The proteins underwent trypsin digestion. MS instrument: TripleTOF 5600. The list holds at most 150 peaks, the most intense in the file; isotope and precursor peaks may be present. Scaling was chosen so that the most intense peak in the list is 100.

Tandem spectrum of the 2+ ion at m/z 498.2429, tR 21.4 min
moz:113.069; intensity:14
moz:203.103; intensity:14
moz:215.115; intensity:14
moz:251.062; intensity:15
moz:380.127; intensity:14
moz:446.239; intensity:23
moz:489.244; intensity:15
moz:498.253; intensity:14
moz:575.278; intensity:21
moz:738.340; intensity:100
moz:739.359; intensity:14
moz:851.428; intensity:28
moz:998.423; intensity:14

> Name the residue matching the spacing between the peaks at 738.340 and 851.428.
Peak-to-peak difference 113.088; matches leucine or isoleucine (L/I), residue mass 113.084.

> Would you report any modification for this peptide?
No modifications to list.

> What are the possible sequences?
{"SGLYEDGVR": "very strong"}

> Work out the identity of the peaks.
- y4, 446.239
- y5, 575.278
- y6, 738.340
- y7, 851.428
- p-H2O^2, 489.244

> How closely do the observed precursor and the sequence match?
-0.7 ppm, based on a calculated m/z of 498.2433.

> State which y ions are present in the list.
y4, y5, y6 and y7.

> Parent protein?
4-hydroxy-3-methylbut-2-en-1-yl diphosphate synthase (flavodoxin) (ispG, P62622, Escherichia coli), residues 327 to 335.